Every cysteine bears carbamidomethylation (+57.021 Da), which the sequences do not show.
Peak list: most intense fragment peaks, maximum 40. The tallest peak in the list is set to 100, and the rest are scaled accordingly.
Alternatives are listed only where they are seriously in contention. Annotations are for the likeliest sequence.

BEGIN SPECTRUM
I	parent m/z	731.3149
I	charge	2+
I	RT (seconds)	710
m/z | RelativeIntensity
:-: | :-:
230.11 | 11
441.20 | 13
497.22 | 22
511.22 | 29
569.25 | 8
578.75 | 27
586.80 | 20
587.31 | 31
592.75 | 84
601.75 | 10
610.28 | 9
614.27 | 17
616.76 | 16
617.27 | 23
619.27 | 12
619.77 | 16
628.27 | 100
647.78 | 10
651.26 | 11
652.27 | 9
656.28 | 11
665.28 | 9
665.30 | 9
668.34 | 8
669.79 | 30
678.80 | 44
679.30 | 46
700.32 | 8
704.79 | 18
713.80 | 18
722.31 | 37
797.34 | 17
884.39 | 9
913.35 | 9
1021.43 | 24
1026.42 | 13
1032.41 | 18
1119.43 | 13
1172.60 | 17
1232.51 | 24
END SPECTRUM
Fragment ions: y4 (441.20), y6 +SH (665.28), y9 +DHD (1032.41), y10 +S (1119.43), y11 +L (1232.51), y11 2+ (616.76), b2 +TQ (230.11), b7 (797.34), b8 +S (884.39), b9 +H (1021.43), b9 2+ (511.22), b10 2+ +Y (592.75), b11 2+ +A (628.27), b12 2+ +T (678.80), b11-H2O 2+ (619.27), b11-NH3 2+ (619.77), b12-H2O 2+ (669.79), prec-H2O 2+ (722.31), y11 2+ M+1 (617.27), b12 2+ M+1 (679.30)
Best hit: TQLSDHDSHYATS
ID confidence: high
PTMs: none | Precursor mass error: -1.1 ppm | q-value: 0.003 | Precursor neutral mass: 1460.615 Da

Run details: Sample source (organism): Adineta vaga. Peptides were produced with trypsin as the protease. Note that the instrument was timsTOF Pro.